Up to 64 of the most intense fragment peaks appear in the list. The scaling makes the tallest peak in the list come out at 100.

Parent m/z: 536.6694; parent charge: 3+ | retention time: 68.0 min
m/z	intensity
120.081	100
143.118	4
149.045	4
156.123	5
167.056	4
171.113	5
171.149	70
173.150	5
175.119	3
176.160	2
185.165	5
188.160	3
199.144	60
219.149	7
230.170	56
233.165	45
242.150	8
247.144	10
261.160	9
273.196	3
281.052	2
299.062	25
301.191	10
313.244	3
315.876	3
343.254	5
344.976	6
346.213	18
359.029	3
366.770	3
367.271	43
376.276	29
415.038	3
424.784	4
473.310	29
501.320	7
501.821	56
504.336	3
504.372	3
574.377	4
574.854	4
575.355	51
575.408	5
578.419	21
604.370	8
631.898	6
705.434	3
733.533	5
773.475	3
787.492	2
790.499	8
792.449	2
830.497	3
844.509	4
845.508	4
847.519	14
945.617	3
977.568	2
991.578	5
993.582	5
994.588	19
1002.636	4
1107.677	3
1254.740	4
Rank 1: VVFIFGPDK[TMT6plex]K[TMT6plex] 99%
Elemental formula: C73[13C]8H128N14[15N]2O17 | Monoisotopic mass: 1606.9852 Da | Explained intensity: 71% | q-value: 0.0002 | From protein: Peroxiredoxin-6 (Prdx6, O08709) | Protein positions: 133-142 | Taxon: Mus musculus | Precursor neutral mass: 1606.986 Da | Order taken from the database: none
Fragment annotation: 120.081 [imm F], 171.149 [a(2)], 199.144 [b(2)], 219.149 [internal VF-CO], 230.170 [cleaved tag], 233.165 [internal FI-CO], 247.144 [internal VF], 261.160 [internal FI], 346.213 [b(3)], 367.271 [y(2)++], 376.276 [y(1)], 424.784 [y(3)++], 473.310 [y(4)++], 501.821 [y(5)++], 575.355 [y(6)++], 631.898 [y(7)++], 705.434 [y(8)++], 733.533 [y(2)], 945.617 [y(4)], 1002.636 [y(5)]

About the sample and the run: The sample material stems from Mus musculus. Sample details: material: liver. Proteolytic enzyme: trypsin. These spectra were measured on Q Exactive HF.